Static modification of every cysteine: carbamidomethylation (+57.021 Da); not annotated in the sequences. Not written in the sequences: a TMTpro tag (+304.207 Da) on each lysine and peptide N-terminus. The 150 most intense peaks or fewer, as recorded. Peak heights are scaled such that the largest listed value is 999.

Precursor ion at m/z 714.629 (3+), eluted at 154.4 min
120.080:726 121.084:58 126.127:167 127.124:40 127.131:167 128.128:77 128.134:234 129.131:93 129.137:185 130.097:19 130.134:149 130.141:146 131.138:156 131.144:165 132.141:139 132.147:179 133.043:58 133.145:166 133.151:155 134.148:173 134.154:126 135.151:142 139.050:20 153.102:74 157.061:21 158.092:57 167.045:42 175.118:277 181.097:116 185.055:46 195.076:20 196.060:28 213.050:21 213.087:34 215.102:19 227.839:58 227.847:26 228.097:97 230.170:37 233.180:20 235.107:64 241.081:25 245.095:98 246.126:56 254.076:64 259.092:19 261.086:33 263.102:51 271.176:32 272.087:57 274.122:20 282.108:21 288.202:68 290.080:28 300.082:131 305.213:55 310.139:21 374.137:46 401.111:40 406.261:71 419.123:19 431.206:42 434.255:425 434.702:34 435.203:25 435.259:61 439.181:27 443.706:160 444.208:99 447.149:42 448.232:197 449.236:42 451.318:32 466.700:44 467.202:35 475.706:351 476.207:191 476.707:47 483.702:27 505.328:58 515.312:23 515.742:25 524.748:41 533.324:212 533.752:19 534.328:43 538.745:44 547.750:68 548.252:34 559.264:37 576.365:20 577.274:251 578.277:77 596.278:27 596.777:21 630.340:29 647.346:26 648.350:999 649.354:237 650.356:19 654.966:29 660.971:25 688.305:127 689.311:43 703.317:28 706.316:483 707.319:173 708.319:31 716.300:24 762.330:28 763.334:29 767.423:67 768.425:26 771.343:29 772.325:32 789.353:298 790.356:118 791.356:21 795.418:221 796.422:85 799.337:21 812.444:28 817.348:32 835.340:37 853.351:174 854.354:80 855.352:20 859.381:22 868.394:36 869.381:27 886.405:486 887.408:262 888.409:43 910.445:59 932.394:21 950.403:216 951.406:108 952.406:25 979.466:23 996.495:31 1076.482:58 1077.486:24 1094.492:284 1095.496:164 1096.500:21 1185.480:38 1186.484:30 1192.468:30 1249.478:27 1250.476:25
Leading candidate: EVDFDS(+79.97)DPM(+15.99)EECLR
Estimated confidence: very high
PTMs: phosphorylation on S6 and oxidation on M9
Elemental formula: C79[13C]7H134N19[15N]2O36PS2
Explained intensity: 85%
Source protein: RNA exonuclease 1 homolog (REXO1, Q8N1G1)
Residues: 605-618
Species: Homo sapiens
Measured neutral mass: 2140.865 Da
Order not shown by the fragments: S6-D7
Assignments: 175.118 (y1), 288.202 (y2), 448.232 (y3), 577.274 (y4), 706.316 (y5), 853.351 (y6), 950.403 (y7), 475.706 (y7^2), 434.255 (b1), 533.324 (b2), 648.350 (b3), 795.418 (b4), 910.445 (b5), 1192.468 (b7), 158.092 (y1-NH3), 271.176 (y2-NH3), 431.206 (y3-NH3), 559.264 (y4-H2O), 688.305 (y5-H2O), 789.353 (y6-CH4SO), 835.340 (y6-H2O), 886.405 (y7-CH4SO), 932.394 (y7-H2O), 443.706 (y7-CH4SO^2), 466.700 (y7-H2O^2), 1249.478 (y10-H3PO4), 515.312 (b2-H2O), 630.340 (b3-H2O), 979.466 (b6-H3PO4), 1094.492 (b7-H3PO4), 406.261 (a1), 505.328 (a2), 767.423 (a4), 213.087 (internal-DP), 215.102 (internal-VD), 235.107 (internal-DF-CO), 241.081 (internal-EE-H2O), 245.095 (internal-PM(+15.99)), 246.126 (internal-CL-CO), 259.092 (internal-EE), 263.102 (internal-DF), 274.122 (internal-CL), 290.080 (internal-EC), 374.137 (internal-PM(+15.99)E), 401.111 (internal-EEC-H2O), 419.123 (internal-EEC), 120.080 (immonium F), 133.043 (immonium C(cam)), 305.213 (tag ion), 126.127 (reporter ion), 127.124 (reporter ion), 127.131 (reporter ion), 128.128 (reporter ion), 128.134 (reporter ion), 129.131 (reporter ion), 129.137 (reporter ion), 130.134 (reporter ion), 130.141 (reporter ion), 131.138 (reporter ion), 131.144 (reporter ion), 132.141 (reporter ion), 132.147 (reporter ion), 133.145 (reporter ion), 133.151 (reporter ion), 134.148 (reporter ion), 134.154 (reporter ion), 135.151 (reporter ion), 121.084 (immonium F 13C), 435.259 (b1 13C), 444.208 (y7-CH4SO^2 13C), 449.236 (y3 13C), 467.202 (y7-H2O^2 13C), 476.207 (y7^2 13C), 476.707 (y7^2 13C2), 534.328 (b2 13C), 578.277 (y4 13C), 649.354 (b3 13C), 650.356 (b3 13C2), 689.311 (y5-H2O 13C), 707.319 (y5 13C), 708.319 (y5 13C2), 768.425 (a4 13C), 790.356 (y6-CH4SO 13C), 791.356 (y6-CH4SO 13C2), 796.422 (b4 13C), 854.354 (y6 13C), 855.352 (y6 13C2), 887.408 (y7-CH4SO 13C), 888.409 (y7-CH4SO 13C2), 951.406 (y7 13C), 952.406 (y7 13C2), 1095.496 (b7-H3PO4 13C), 1096.500 (b7-H3PO4 13C2), 1250.476 (y10-H3PO4 13C)

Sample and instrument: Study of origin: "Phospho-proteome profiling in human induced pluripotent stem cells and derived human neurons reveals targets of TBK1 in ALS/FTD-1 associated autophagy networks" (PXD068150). The sample is from Homo sapiens. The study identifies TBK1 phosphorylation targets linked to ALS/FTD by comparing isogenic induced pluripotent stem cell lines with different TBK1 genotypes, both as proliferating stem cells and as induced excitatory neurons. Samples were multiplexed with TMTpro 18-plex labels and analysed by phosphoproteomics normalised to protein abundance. Experimental condition: method: TMTpro 18-plex, Orbitrap HCD MS2. Enzymatic digestion was performed using trypsin. Fragmentation method: HCD.